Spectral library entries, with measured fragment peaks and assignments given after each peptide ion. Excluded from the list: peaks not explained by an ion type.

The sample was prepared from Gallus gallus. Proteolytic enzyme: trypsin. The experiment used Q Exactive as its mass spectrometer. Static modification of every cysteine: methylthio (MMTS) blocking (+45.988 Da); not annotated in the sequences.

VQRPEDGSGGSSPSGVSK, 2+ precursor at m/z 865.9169
112.087 4 imm. R-NH3
129.102 37 y1-H2O+
147.113 27 y1+
185.092 5 SP internal
216.134 18 y2-H2O+
224.103 8 PSG-H2O internal
228.134 11 b2+
234.145 98 y2+
242.113 14 PSG internal
333.214 12 y3+
384.236 37 b3+
390.236 24 y4+
428.214 9 PSGVS internal
574.319 60 y6+
610.331 8 b5+
690.811 25 b15-H2O++
699.819 12 b15++
725.357 100 b6+
792.867 11 b17++
856.914 77 prec-H2O++
983.454 15 b10+
1006.480 54 y12+
1070.485 32 b11+
1121.507 11 y13+
1129.524 24 a12+
1139.502 21 b12-H2O+
1157.518 88 b12+
1347.597 30 y15+
1398.623 45 b15+
1469.698 49 a16+
1497.693 56 b16+
Assignment confidence: very strong, 99%

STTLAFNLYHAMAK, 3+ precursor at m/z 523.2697
104.053 3 imm. M
110.072 34 imm. H
120.081 100 imm. F
136.075 18 imm. Y
147.113 29 y1+
161.092 31 a2+
171.078 36 b2-H2O+
189.086 27 b2+
272.120 21 b3-H2O+
279.147 4 y5++
333.156 10 AFN internal
349.190 9 y3+
372.168 7 YHA internal
375.204 3 FNL internal
474.243 5 y8++
528.259 3 NLYH internal
557.287 24 y5+
583.294 10 y10++
720.350 24 y6+
833.435 10 y7+
930.450 3 y8-NH3+
947.471 20 y8+
1094.544 8 y9+
1165.582 9 y10+
Assignment confidence: very strong, 99%

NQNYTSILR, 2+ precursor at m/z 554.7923
136.076 81 imm. Y
175.116 73 y1+
288.202 27 y2+
357.149 8 b3+
401.286 13 y3+
488.318 45 y4+
589.367 58 y5+
734.417 6 y6-H2O+
752.429 55 y6+
848.471 19 y7-H2O+
866.474 100 y7+
977.499 15 y8-NH3+
Assignment confidence: very strong, 99%